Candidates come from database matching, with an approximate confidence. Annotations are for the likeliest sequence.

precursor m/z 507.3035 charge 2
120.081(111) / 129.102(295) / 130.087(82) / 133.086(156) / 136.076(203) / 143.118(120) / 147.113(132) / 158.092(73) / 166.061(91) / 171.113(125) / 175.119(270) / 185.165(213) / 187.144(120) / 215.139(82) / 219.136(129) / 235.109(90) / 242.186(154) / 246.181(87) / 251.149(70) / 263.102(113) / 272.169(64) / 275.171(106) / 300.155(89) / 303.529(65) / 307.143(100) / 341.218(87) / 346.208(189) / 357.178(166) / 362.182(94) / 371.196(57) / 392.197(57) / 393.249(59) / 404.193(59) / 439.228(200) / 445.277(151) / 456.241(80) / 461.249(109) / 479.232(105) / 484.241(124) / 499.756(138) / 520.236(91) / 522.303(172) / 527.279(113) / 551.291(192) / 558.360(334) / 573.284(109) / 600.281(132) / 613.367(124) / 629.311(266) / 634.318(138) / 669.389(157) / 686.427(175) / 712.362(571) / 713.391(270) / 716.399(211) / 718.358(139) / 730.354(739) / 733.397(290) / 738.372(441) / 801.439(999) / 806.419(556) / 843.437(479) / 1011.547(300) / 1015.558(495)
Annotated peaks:
147.113  y1 +K
275.171  y3 +AG
346.208  y4 +A
445.277  y5 +V
558.360  y6 +L
686.427  y7 +Q
801.439  y8 +D
456.241  b4
129.102  y1-H2O
130.087  y1-NH3
669.389  y7-NH3
185.165  a2
341.218  int QLV
357.178  int LDQ
Likeliest peptide: VLDQLVAAGK
Probability: 99%
Mods: none | Elemental formula: C45H80N12O14 | Calculated mass: 1012.5917 Da | Explained intensity: 26% | Cleavages seen: 7 of 9 | Protein: MI domain-containing protein (CHLRE_09g415800v5, A0A2K3DG12) | Location: 743-752 | Measured neutral mass: 1012.592 Da | Order taken from the database: V1-L2, A8-G9

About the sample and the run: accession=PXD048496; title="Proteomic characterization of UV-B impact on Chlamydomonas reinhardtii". The sample is from Chlamydomonas reinhardtii. Cells disrupted with glass beads; membrane-enriched pellet solubilized in SDS/Laemmli, stacked in NuPAGE gel, in-gel trypsin digestion; nanoLC-MS/MS on a C18 column with 120-min gradient, Q Exactive HF, label-free. Sample conditions: material: cells, membrane-enriched pellet; treatment: control (UV-B blocked); time: 16 h; medium: High Salt Medium. The protease here was trypsin. Data were collected on Q Exactive HF.